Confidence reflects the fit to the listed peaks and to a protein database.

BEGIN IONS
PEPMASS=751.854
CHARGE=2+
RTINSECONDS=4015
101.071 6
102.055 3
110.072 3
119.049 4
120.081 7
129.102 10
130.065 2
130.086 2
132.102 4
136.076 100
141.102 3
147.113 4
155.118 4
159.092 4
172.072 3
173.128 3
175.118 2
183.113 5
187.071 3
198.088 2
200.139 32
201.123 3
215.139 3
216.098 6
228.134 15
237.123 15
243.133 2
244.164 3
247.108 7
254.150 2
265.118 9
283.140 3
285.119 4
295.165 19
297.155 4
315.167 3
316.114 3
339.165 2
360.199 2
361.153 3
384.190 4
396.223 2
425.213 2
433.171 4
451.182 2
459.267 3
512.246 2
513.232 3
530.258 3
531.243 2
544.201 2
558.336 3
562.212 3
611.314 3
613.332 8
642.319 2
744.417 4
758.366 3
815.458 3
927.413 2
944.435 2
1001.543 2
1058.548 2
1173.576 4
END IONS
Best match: NISQSVEGEYTYL 99%
Chemical formula: C66H99N15O25 | Matched intensity: 68% | Neutral mass: 1501.693 Da
Fragment ions:
101.071  immonium Q
102.055  immonium E
132.102  y1
136.076  immonium Y
173.128  internal IS-CO
183.113  internal IS-H2O
187.071  internal EG
198.088  internal SQ-H2O
200.139  a2
201.123  internal IS
216.098  internal SQ
228.134  b2
237.123  internal YT-CO
247.108  internal YT-H2O
265.118  internal YT
295.165  y2
297.155  b3-H2O
315.167  b3
316.114  internal EGE
425.213  b4-H2O
451.182  internal GEYT
512.246  b5-H2O
513.232  b5-NH3
530.258  b5
611.314  b6-H2O
758.366  b7
927.413  b9-NH3
944.435  b9

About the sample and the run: Sampled organism(s): Drosophila melanogaster. Digestion: trypsin. Fragmentation: HCD; instrument: Q Exactive.